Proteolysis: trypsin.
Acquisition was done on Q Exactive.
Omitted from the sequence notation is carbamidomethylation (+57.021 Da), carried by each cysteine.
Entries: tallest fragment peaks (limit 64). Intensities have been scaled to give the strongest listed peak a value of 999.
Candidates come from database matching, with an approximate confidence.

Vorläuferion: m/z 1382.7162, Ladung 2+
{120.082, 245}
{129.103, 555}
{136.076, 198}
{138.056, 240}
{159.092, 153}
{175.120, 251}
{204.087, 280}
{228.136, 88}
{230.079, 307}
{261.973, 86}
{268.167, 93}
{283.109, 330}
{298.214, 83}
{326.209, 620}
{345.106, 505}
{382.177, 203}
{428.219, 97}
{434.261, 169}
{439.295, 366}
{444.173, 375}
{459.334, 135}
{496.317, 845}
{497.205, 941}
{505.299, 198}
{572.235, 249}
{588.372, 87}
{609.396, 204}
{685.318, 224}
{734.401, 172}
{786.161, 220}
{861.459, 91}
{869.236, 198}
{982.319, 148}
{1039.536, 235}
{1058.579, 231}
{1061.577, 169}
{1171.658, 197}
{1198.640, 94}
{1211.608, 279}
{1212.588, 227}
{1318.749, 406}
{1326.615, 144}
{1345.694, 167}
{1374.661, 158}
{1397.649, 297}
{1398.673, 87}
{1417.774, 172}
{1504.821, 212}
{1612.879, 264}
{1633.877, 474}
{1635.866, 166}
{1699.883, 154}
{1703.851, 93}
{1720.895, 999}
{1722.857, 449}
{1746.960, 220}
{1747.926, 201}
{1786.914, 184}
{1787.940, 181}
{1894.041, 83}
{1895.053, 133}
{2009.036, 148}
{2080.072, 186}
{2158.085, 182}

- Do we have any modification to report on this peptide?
  None.

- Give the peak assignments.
    459.334 y4
  588.372 y5
  1058.579 y9
  1171.658 y10
  1318.749 y11
  1504.821 y13
  1633.877 y14
  1746.960 y15
  1894.041 y16
  2009.036 y17
  2080.072 y18
  230.079 b2
  345.106 b3
  444.173 b4
  572.235 b5
  685.318 b6
  129.103 y1-H2O
  120.082 imm(F)
  1895.053 y16 isotope

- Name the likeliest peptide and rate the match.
  NDDVQLADFIESVFLNEQVEAIKK
Confidence: high